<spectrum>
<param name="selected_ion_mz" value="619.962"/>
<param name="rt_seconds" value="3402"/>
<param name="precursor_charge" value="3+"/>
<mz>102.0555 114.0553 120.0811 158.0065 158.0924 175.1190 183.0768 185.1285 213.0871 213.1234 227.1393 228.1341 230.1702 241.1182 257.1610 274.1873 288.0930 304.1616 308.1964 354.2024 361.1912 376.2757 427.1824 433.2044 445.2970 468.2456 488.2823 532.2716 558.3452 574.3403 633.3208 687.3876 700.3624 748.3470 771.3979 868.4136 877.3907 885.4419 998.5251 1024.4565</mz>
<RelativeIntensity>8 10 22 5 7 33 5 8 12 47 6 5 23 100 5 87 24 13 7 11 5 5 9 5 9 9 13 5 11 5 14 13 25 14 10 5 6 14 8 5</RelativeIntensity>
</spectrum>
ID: (ac)-ASK(tmt)EM(ox)FEDTVEER
Posterior probability: 99%
Modifications: acetylation on the N-terminus, a TMT 6/10/11-plex tag on K3 and oxidation on M5
Formula: C75[13C]4H125N18[15N]O30S
Bond coverage: 11 of 12
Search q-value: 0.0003
Protein: Histone-binding protein RBBP7 (Rbbp7, Q60973)
Protein positions: 2-14
Protein's organism: Mus musculus
Precursor neutral mass: 1856.864 Da
Order not fixed by the main ion series: S2-K3
Fragment ions: 102.0555 imm. E, 114.0553 b1, 120.0811 imm. F, 158.0924 y1-NH3, 175.1190 y1, 183.0768 b2-H2O, 230.1702 intact tag, 304.1616 y2, 433.2044 y3, 532.2716 y4, 558.3452 b3, 574.3403 SK(tmt)E internal, 633.3208 y5, 687.3876 b4, 748.3470 y6, 877.3907 y7, 1024.4565 y8

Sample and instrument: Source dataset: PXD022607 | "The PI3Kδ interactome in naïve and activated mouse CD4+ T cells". In terms of species, the sample is from Mus musculus. Digestion enzyme: trypsin. The measurements used Q Exactive Plus as the mass spectrometer and HCD for fragmentation.